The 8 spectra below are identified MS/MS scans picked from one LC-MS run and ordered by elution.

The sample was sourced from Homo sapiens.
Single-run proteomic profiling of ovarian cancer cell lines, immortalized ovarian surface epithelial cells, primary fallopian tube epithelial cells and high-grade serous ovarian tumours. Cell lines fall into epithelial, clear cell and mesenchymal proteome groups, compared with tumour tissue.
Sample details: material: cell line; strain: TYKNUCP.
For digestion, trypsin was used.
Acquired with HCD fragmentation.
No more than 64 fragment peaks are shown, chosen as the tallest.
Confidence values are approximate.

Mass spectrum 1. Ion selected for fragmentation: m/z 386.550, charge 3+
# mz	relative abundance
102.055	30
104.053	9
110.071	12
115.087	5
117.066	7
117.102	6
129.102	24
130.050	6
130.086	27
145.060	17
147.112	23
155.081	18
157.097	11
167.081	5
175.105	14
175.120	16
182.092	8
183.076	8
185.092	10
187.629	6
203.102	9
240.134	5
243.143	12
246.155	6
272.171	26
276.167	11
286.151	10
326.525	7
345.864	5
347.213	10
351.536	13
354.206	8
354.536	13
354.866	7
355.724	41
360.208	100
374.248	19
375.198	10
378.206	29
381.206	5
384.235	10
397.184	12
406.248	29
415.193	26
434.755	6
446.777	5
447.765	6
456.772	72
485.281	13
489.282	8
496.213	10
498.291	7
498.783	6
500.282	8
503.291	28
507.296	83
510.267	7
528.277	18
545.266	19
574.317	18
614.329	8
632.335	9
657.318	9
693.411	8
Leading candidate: (carb)-TTTTPGRKPR (near certain, 99%)
Species: Homo sapiens
Interpreted peaks:
mz,ion
117.066,a1+
145.060,b1+
175.120,y1+
272.171,y2+
347.213,y6-NH3++
355.724,y6++
406.248,y7++
447.765,y8-H2O++
456.772,y8++
498.291,y9-H2O++
498.783,y9-NH3++
507.296,y9++
693.411,y6-NH3+

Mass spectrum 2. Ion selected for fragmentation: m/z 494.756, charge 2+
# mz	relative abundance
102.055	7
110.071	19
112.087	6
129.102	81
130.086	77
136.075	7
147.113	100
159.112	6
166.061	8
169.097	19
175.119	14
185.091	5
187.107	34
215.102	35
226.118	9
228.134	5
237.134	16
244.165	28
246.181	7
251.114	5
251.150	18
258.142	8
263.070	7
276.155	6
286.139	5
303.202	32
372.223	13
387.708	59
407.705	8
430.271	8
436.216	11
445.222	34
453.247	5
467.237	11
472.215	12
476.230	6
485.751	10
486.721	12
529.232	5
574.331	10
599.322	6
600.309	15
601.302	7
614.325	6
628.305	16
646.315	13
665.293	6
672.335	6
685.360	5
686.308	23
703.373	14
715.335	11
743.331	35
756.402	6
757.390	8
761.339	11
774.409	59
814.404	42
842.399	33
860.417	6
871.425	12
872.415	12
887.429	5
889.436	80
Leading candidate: VDAERDGVK (near certain, 99%)
Species: Homo sapiens
Interpreted peaks:
mz,ion
102.055,imm E
112.087,imm R-NH3
129.102,y1-H2O+
130.086,y1-NH3+
147.113,y1+
187.107,a2+
215.102,b2+
246.181,y2+
258.142,a3+
286.139,b3+
303.202,y3+
387.708,y7++
436.216,y8-H2O++
445.222,y8++
472.215,int. DAER
485.751,prec-H2O++
574.331,y5+
685.360,y6-H2O+
686.308,b6+
703.373,y6+
715.335,a7+
743.331,b7+
756.402,y7-H2O+
774.409,y7+
814.404,a8+
842.399,b8+
871.425,y8-H2O+
872.415,y8-NH3+
889.436,y8+

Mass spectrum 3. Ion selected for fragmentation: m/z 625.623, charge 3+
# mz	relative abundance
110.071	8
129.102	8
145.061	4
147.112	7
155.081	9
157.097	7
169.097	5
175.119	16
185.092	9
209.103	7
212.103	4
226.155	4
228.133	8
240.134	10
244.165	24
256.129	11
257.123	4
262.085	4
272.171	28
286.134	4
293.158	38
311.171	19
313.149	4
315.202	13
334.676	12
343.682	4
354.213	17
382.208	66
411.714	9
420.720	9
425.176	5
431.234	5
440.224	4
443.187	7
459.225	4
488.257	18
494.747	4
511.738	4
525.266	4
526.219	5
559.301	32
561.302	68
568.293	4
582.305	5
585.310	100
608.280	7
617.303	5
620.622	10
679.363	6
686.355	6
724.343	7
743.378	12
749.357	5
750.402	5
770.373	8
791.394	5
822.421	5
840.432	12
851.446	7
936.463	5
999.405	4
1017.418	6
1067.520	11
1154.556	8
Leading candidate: GSGTGTTGSSGAGGPGTPGGAQR (very likely, 90%)
Species: Homo sapiens
Interpreted peaks:
mz,ion
145.061,b2+
175.119,y1+
212.103,int. GGP
256.129,int. PGT
257.123,int. GAQ
293.158,y6++
313.149,int. GPGT
334.676,y7-H2O++
343.682,y7++
411.714,y9-H2O++
420.720,y9++
431.234,y4+
440.224,y10-H2O++
443.187,b6-H2O+
488.257,y5+
585.310,y6+
686.355,y7+
743.378,y8+
749.357,y18-H2O++
822.421,y9-H2O+
840.432,y9+
936.463,y11-H2O+
1017.418,b14-H2O+

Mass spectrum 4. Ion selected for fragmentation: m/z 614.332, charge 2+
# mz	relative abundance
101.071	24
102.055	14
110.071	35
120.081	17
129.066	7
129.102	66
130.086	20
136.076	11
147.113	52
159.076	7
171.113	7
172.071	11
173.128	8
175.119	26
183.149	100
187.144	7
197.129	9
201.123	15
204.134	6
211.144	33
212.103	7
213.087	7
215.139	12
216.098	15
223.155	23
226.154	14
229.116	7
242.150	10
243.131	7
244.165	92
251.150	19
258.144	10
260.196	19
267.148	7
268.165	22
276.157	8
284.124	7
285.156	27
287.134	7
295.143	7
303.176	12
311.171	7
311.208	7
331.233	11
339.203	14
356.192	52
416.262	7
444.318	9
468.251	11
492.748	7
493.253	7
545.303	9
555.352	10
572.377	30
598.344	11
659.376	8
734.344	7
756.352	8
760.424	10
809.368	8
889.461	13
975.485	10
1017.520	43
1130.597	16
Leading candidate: PLGAETSAASVPK (near certain, 99%)
Species: Homo sapiens
Interpreted peaks:
mz,ion
102.055,imm E
129.102,y1-H2O+
130.086,y1-NH3+
147.113,y1+
183.149,a2+
211.144,b2+
226.154,y2-H2O+
242.150,int. LGA
244.165,y2+
258.144,int. ASV
268.165,b3+
311.208,a4+
339.203,b4+
659.376,y7+
760.424,y8+
889.461,y9+
1017.520,y11+
1130.597,y12+

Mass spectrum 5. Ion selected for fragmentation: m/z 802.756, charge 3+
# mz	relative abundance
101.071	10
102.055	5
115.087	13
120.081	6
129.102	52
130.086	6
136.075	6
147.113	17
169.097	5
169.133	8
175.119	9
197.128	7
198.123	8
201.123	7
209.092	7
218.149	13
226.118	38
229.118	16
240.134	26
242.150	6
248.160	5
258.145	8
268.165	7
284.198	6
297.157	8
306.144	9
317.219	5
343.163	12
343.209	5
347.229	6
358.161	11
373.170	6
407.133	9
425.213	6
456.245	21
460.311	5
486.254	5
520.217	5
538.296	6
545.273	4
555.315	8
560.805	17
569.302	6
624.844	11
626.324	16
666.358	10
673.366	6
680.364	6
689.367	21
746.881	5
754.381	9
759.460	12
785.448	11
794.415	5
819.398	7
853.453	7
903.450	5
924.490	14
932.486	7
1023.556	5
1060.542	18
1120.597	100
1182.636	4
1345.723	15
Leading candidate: EPPAPAQQLQPQPVAVQGPEPAR picked at isotope +1 (very likely, 90%)
Species: Homo sapiens
Interpreted peaks:
mz,ion
101.071,imm Q
102.055,a1+
175.119,y1+
209.092,b2-H2O+
240.134,int. APA
268.165,int. PVA
297.157,int. PAQ
306.144,b3-H2O+
343.209,y3+
425.213,int. PAQQ
538.296,int. PAQQL
545.273,b6-H2O+
560.805,y11++
569.302,y5+
624.844,y12++
626.324,y6+
666.358,int. PAQQLQ
673.366,y13++
754.381,y7+
819.398,b8+
853.453,y8+
924.490,y9+
932.486,b9+
1023.556,y10+
1060.542,b10+
1120.597,y11+
1345.723,y13+

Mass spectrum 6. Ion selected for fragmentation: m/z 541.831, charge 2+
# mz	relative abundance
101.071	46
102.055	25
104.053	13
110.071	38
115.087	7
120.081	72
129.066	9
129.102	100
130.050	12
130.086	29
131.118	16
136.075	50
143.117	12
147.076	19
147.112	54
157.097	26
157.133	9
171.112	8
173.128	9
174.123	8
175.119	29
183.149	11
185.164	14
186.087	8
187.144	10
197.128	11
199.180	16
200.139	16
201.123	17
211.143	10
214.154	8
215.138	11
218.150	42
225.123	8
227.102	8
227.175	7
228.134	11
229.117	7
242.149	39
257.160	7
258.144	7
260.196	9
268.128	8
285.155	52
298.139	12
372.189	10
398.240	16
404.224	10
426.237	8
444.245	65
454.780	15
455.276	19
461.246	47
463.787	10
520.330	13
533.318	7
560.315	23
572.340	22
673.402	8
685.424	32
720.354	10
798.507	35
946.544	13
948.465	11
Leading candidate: (carb)-LQILKPEAK (near certain, 99%)
Species: Homo sapiens
Interpreted peaks:
mz,ion
101.071,imm Q
102.055,imm E
129.102,a1+
130.086,y1-NH3+
147.112,y1+
157.097,b1+
199.180,int. IL-CO
200.139,y2-H2O+
201.123,y2-NH3+
214.154,int. QI-CO
218.150,y2+
227.102,int. PE
227.175,int. IL
242.149,int. QI
257.160,a2+
268.128,b2-NH3+
285.155,b2+
298.139,int. PEA
398.240,b3+
426.237,y4-H2O+
444.245,y4+
454.780,y8-H2O++
455.276,y8-NH3++
463.787,y8++
533.318,prec-NH3++
572.340,y5+
685.424,y6+
798.507,y7+

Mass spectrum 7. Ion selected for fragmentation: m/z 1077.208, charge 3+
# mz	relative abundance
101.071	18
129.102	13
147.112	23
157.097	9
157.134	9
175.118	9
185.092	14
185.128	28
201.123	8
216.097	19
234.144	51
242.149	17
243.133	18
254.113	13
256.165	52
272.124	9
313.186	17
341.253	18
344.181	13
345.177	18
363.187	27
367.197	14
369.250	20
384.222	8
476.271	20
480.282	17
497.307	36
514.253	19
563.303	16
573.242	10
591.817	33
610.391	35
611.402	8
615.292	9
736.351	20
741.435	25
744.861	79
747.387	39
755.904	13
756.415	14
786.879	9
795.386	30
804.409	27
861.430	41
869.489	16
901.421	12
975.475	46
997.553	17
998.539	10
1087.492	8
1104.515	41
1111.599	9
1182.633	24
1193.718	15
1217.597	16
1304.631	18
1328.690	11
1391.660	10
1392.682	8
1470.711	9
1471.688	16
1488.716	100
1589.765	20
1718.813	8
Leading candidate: LAALQLMQQNASQLETPSSLENGGPSSLESK picked at isotope +1 (very likely, 90%)
Species: Homo sapiens
Interpreted peaks:
mz,ion
101.071,imm Q
129.102,y1-H2O+
147.112,y1+
157.097,int. PS-CO
157.134,a2+
185.092,int. PS
185.128,b2+
201.123,int. SL
216.097,int. SQ
234.144,y2+
242.149,int. LQ
243.133,int. LE
254.113,int. PSS-H2O
256.165,b3+
272.124,int. PSS
313.186,int. ALQ
341.253,a4+
344.181,int. LET
345.177,y3-H2O+
363.187,y3+
369.250,b4+
384.222,int. AALQ
476.271,y4+
480.282,b5-NH3+
497.307,b5+
514.253,int. PSSLE
563.303,y5+
610.391,b6+
736.351,y15-NH3++
741.435,b7+
744.861,y15++
747.387,y7+
786.879,y16-NH3++
795.386,y16++
804.409,y8+
861.430,y9+
869.489,b8+
975.475,y10+
997.553,b9+
1087.492,y11-NH3+
1104.515,y11+
1111.599,b10+
1182.633,b11+
1217.597,y12+
1304.631,y13+
1391.660,y14+
1470.711,y15-H2O+
1471.688,y15-NH3+
1488.716,y15+
1589.765,y16+
1718.813,y17+

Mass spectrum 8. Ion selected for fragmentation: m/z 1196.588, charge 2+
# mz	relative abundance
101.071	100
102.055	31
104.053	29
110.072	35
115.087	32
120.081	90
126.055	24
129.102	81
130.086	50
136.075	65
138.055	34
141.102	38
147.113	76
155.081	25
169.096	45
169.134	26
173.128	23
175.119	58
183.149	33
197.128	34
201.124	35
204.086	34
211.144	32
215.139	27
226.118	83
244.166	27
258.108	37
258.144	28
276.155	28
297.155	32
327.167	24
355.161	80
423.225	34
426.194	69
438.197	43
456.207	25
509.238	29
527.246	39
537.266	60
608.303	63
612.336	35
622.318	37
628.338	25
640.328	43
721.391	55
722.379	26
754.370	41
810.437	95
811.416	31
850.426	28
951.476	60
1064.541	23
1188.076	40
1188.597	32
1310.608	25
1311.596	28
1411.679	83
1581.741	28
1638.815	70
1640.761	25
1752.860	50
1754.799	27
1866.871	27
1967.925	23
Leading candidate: APQETLNGGITDMLTELANFEK (near certain, 99%)
Species: Homo sapiens
Interpreted peaks:
mz,ion
101.071,imm Q
102.055,imm E
104.053,imm M
120.081,imm F
129.102,y1-H2O+
130.086,y1-NH3+
141.102,a2+
147.113,y1+
169.096,b2+
197.128,int. TL-H2O
215.139,int. TL
226.118,int. PQ
258.108,int. QE
258.144,y2-H2O+
276.155,y2+
297.155,b3+
355.161,int. PQE
423.225,y3+
426.194,b4+
456.207,int. PQET
509.238,b5-H2O+
527.246,b5+
537.266,y4+
608.303,y5+
612.336,a6+
622.318,b6-H2O+
640.328,b6+
721.391,y6+
754.370,b7+
850.426,y7+
951.476,y8+
1188.076,prec-NH3++
1310.608,y11+
1311.596,b13-NH3+
1411.679,y12+
1638.815,y15+
1752.860,y16+